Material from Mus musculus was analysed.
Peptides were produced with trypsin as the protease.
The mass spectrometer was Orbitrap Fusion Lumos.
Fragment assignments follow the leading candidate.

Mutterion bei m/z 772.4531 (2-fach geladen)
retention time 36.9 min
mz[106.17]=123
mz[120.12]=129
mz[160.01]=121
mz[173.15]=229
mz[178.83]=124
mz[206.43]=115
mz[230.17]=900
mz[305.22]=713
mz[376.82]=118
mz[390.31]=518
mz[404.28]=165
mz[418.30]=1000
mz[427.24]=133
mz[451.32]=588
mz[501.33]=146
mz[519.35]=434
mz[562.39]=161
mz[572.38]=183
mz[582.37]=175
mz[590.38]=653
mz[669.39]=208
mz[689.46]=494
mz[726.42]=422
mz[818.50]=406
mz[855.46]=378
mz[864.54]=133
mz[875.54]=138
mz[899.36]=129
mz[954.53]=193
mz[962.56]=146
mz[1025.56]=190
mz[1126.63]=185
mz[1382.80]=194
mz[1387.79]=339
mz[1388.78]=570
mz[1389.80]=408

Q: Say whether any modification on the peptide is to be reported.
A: Yes, this peptide has a TMTpro tag on the N-terminus and a TMTpro tag on K9.

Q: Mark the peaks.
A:
m/z 305.22: tag ion
m/z 390.31: a1
m/z 418.30: b1
m/z 451.32: y1
m/z 501.33: b2-H2O
m/z 519.35: b2
m/z 562.39: a3
m/z 572.38: b3-H2O
m/z 582.37: y2
m/z 590.38: b3
m/z 669.39: y3
m/z 689.46: b4
m/z 726.42: y4
m/z 818.50: b5
m/z 855.46: y5
m/z 875.54: b6
m/z 954.53: y6
m/z 962.56: b7
m/z 1025.56: y7
m/z 1126.63: y8

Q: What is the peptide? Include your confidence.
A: [TMTpro]-LTAVEGSMK[TMTpro]
Assignment confidence: 90%
Other contenders: none in contention

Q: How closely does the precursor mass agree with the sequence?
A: The error is -1.3 ppm, given a calculated m/z of 772.4541.

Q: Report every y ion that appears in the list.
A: y1, y2, y3, y4, y5, y6, y7 and y8.

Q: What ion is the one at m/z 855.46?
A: For m/z 855.46, the assignment is y5: the last 5 residues (EGSMK), charge 1+.